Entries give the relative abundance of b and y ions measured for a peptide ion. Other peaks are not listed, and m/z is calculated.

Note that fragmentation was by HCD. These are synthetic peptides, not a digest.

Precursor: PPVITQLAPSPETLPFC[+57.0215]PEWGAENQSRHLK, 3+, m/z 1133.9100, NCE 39
147.113=8 <y1>
195.113=8 <b2>
260.197=5 <y2>
294.181=68 <b3>
397.256=11 <y3>
407.265=88 <b4>
508.313=23 <b5>
636.372=61 <b6>
640.389=11 <y5>
663.339=9 <y11^2+>
749.456=56 <b7>
768.448=7 <y6>
776.387=9 <y13^2+>
820.493=100 <b8>
882.490=22 <y7>
978.463=11 <y16^2+>
1004.578=35 <b10>
1011.533=16 <y8>
1082.570=13 <y9>
1139.592=42 <y10>
1325.671=27 <y11>
1331.721=4 <b13>
1454.714=8 <y12>
1551.766=46 <y13>
1553.774=9 <y27^2+>
1711.797=10 <y14>
1858.865=4 <y15>
1955.918=20 <y16>

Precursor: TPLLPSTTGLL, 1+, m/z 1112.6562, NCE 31
199.108=14 <b2>
245.186=3 <y2>
302.207=2 <y3>
312.192=89 <b3>
403.255=3 <y4>
425.276=47 <b4>
504.303=7 <y5>
522.329=4 <b5>
591.335=6 <y6>
609.361=5 <b6>
688.388=100 <y7>
710.408=3 <b7>
801.472=15 <y8>
811.456=2 <b8>
868.477=7 <b9>
981.562=7 <b10>
1011.608=3 <y10>

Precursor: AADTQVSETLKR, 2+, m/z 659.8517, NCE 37
143.081=19 <b2>
175.119=27 <y1>
258.108=20 <b3>
303.214=5 <y2>
359.156=12 <b4>
367.214=2 <y6^2+>
416.298=4 <y3>
480.777=2 <y8^2+>
487.215=5 <b5>
517.346=18 <y4>
531.301=2 <y9^2+>
586.283=2 <b6>
588.815=2 <y10^2+>
624.333=1 <y11^2+>
646.388=14 <y5>
733.420=100 <y6>
832.489=78 <y7>
960.547=31 <y8>
1061.595=14 <y9>
1176.622=14 <y10>

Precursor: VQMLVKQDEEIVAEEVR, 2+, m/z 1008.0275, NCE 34
175.119=25 <y1>
228.134=100 <b2>
274.187=27 <y2>
359.175=80 <b3>
403.230=7 <y3>
472.259=35 <b4>
532.273=6 <y4>
571.327=5 <b5>
603.310=20 <y5>
702.378=18 <y6>
722.868=17 <y12^2+>
815.462=16 <y7>
828.944=5 <y14^2+>
894.464=8 <y15^2+>
944.505=20 <y8>
1073.547=33 <y9>
1188.574=53 <y10>
1316.633=69 <y11>
1444.728=91 <y12>
1543.796=44 <y13>
1656.880=14 <y14>
1787.921=10 <y15>

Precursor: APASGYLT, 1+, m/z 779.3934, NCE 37
120.066=2 <y1>
169.097=100 <b2>
233.150=16 <y2>
240.134=35 <b3>
327.166=17 <b4>
384.188=30 <b5>
547.251=23 <b6>
660.335=3 <b7>
708.356=5 <y7>

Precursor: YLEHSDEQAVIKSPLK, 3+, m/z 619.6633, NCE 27
147.113=68 <y1>
260.197=11 <y2>
277.155=16 <b2>
357.250=16 <y3>
392.768=16 <y7^2+>
406.197=5 <b3>
444.282=21 <y4>
501.712=37 <b8^2+>
537.230=32 <b9^2+>
572.377=26 <y5>
657.867=21 <y12^2+>
685.461=63 <y6>
726.396=32 <y13^2+>
745.315=11 <b6>
784.529=32 <y7>
790.918=100 <y14^2+>
799.396=5 <b14^2+>
847.460=5 <y15^2+>
855.566=21 <y8>
855.938=21 <b15^2+>
874.358=16 <b7>
1002.416=16 <b8>
1073.453=32 <b9>
1172.522=16 <b10>
1285.606=11 <b11>

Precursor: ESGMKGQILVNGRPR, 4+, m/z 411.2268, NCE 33
175.119=27 <y1>
272.172=13 <y2>
300.172=16 <y5^2+>
349.706=71 <y6^2+>
406.248=100 <y7^2+>
413.254=18 <y11^3+>
456.935=8 <y12^3+>
462.791=43 <y8^2+>
475.942=9 <y13^3+>
504.952=8 <y14^3+>
526.820=10 <y9^2+>
555.331=81 <y10^2+>
579.303=4 <b11^2+>
599.337=13 <y5>
619.378=28 <y11^2+>
698.406=10 <y6>
811.490=5 <y7>

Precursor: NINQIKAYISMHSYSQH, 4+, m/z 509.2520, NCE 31
156.077=100 <y1>
228.134=8 <b2>
284.135=2 <y2>
371.167=8 <y3>
379.664=15 <y6^2+>
445.185=4 <y7^2+>
484.563=3 <y12^3+>
488.701=13 <y8^2+>
522.257=1 <y13^3+>
534.231=6 <y4>
545.243=10 <y9^2+>
602.958=6 <y15^3+>
621.263=18 <y5>
626.774=5 <y10^2+>
662.293=8 <y11^2+>
726.340=7 <y12^2+>
758.322=8 <y6>
782.882=2 <y13^2+>
889.362=2 <y7>
976.394=6 <y8>

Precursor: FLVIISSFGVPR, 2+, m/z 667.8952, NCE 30
261.160=100 <b2>
272.172=1 <y2>
360.228=47 <b3>
473.312=4 <b4>
662.362=1 <y6>
749.394=2 <y7>
862.478=92 <y8>
975.562=65 <y9>
1074.631=39 <y10>
1187.715=2 <y11>